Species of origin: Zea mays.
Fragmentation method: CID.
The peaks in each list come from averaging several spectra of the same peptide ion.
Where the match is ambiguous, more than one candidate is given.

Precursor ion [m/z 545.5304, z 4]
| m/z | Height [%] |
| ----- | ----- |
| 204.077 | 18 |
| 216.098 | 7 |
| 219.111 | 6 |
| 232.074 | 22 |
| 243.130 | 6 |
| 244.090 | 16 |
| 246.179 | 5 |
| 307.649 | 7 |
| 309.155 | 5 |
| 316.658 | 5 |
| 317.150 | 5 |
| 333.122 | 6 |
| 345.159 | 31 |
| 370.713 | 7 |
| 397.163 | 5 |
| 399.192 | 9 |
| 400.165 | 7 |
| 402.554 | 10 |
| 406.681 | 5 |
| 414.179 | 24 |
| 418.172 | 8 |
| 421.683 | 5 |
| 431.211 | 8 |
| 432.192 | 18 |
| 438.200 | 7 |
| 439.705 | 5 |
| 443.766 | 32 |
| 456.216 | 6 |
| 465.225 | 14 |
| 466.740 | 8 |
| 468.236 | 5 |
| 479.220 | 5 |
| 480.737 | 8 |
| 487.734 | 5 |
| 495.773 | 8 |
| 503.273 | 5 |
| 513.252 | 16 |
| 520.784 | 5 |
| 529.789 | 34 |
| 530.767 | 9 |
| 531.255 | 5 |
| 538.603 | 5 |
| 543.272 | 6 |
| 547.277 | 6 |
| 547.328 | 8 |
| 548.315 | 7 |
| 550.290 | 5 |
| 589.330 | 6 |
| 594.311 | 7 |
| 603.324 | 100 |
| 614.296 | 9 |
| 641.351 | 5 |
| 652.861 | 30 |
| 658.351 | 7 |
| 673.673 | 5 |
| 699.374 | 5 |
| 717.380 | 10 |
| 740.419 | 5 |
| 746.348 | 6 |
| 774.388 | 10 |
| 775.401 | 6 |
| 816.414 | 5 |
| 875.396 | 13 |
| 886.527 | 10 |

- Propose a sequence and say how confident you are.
  C(+57.02)AISVTNEVFGDPC(+57.02)RKVVK, 99%

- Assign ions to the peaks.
  204.077 a2, 216.098 internal-TN, 232.074 b2, 244.090 internal-NE, 246.179 y2, 345.159 b3, 402.554 y10^3, 414.179 b4-H2O, 432.192 b4, 443.766 y7^2, 513.252 b5-H2O, 520.784 y9-H2O^2, 529.789 y9^2, 531.255 b5, 550.290 y14^3, 594.311 y10-H2O^2, 603.324 y10^2, 614.296 b6-H2O, 641.351 internal-PC(+57.02)RKV, 652.861 y11^2, 717.380 y12^2, 740.419 internal-PC(+57.02)RKVV, 746.348 b7, 774.388 y13^2, 816.414 y14-NH3^2, 875.396 b8, 886.527 y7

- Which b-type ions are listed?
  b2, b3, b4, b5, b7 and b8.

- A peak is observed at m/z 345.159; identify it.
  Peak at m/z 345.159, assigned b3: the first 3 residues (CAI), charge 1+.